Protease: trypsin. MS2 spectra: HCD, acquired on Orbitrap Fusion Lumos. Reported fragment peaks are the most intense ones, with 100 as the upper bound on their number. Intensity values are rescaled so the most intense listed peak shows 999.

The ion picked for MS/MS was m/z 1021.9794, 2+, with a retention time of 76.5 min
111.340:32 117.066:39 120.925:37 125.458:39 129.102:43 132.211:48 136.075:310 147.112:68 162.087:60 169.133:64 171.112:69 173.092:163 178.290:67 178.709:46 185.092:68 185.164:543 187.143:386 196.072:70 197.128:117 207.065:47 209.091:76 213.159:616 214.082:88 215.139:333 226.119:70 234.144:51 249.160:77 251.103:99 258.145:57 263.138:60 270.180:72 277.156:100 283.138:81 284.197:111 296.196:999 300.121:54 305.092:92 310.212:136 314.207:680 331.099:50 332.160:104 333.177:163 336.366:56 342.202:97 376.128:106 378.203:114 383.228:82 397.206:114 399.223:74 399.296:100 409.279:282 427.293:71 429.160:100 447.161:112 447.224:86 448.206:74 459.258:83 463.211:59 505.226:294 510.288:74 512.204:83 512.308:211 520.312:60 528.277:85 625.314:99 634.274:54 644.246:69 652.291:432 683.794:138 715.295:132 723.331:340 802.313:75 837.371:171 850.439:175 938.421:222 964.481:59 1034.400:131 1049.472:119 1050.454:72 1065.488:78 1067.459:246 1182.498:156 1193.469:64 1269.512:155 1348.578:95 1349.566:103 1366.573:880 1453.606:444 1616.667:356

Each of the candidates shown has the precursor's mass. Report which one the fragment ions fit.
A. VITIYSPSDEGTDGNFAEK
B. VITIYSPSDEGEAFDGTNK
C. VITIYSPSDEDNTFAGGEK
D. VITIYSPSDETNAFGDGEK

D. Per candidate, the matched b and y ions number 12 for A, 12 for B, 13 for C and 18 for D.

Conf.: 99%
Identified fragments: 296.196 b3-H2O, 1366.573 y13, 314.207 b3, 213.159 b2, 185.164 a2, 1453.606 y14, 652.291 y6, 187.143 int IT-CO, 1616.667 y15, 723.331 y7, 215.139 int IT, 136.075 imm Y, 505.226 y5, 409.279 b4-H2O, 1067.459 y10, 938.421 y9, 837.371 y8, 333.177 y3, 1182.498 y11, 1269.512 y12, 683.794 y13^2, 197.128 int IT-H2O, 378.203 int TIY, 1349.566 y13-NH3, 429.160 int PSDE, 399.296 a4, 277.156 int IY, 251.103 int YS, 1348.578 y13-H2O, 249.160 int IY-CO, 448.206 y4, 427.293 b4, 185.092 int SP, 147.112 y1, 258.145 y2-H2O, 300.121 int PSD, 634.274 y6-H2O, 129.102 y1-H2O